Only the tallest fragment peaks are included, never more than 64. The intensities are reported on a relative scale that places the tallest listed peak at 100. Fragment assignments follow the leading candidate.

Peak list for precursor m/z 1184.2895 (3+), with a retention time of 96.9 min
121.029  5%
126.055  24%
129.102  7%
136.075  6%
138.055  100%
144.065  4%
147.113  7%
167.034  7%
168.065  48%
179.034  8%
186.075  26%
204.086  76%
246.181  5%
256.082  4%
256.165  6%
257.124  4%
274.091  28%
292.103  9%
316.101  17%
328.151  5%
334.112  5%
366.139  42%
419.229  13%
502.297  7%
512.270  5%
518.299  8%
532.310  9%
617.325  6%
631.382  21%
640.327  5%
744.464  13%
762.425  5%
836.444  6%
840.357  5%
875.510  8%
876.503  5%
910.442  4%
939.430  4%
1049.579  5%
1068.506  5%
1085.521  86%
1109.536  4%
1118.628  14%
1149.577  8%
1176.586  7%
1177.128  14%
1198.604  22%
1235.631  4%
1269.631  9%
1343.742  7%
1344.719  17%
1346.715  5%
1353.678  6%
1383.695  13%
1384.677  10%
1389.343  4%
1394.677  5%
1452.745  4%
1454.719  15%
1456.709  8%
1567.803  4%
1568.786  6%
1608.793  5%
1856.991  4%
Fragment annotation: {"y1": 147.113, "y2": 246.181, "y4": 502.297, "y5": 617.325, "y9": 1085.521, "y10": 1198.604, "y11": 1269.631, "y12": 1383.695, "y13": 1454.719, "y14": 1567.803, "b3": 256.165, "b4": 419.229, "b5": 532.310, "b6": 631.382, "b7": 744.464, "b8": 875.510, "b10": 1118.628, "b12": 1344.719, "b15++": 836.444, "b22++": 1177.128, "y1-H2O": 129.102, "int ANA": 257.124, "int Q[Deamidated]PT": 328.151, "int PTELA": 512.270, "int PTELAQ": 640.327, "immonium Y": 136.075}
Proposed sequence: IAAYLVLMKDPQ[Deamidated]PTELAQLANALPNEQDQQVK
Assignment confidence: very likely, 85%
Close rivals: IAAYLVLMKDPQPTELAQ[Deamidated]LANALPNEQDQQVK, long shot, 5%
The fragments leave the site open.
Modified residues: deamidation on Q12
Chemical formula: C157H256N40O51S
Mass error: +2.2 ppm
Explained intensity: 38%
Precursor neutral mass: 3549.847 Da

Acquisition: Sample organism: Dicentrarchus labrax. The study characterises the serum proteome of European sea bass by shotgun proteomics and compares serum from fish vaccinated against red-spotted grouper nervous necrosis nodavirus (RGNNV) with serum from unvaccinated fish. Conditions of this sample: material: blood serum. Cleaved with trypsin. Measurements were performed with Orbitrap Exploris 480 as the instrument.